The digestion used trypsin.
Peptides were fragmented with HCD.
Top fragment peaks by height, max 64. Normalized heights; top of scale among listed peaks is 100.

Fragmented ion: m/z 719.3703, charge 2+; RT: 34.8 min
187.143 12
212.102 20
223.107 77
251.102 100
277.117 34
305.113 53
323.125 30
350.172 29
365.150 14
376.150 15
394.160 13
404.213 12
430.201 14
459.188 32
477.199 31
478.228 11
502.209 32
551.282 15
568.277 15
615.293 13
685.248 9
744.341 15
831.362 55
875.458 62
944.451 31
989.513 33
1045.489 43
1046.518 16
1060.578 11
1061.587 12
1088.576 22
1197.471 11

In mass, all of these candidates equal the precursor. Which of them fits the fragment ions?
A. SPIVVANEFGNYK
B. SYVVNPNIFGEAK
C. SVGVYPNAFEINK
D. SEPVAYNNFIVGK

Result: B, SYVVNPNIFGEAK. How many b and y ions does each candidate match? 0 for A, 7 for B, 0 for C and 0 for D.

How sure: confident, 99%
Labelled peaks: 404.213 (y(4)) | 551.282 (y(5)) | 875.458 (y(8)) | 989.513 (y(9)) | 1088.576 (y(10)) | 251.102 (b(2)) | 350.172 (b(3)) | 223.107 (a(2))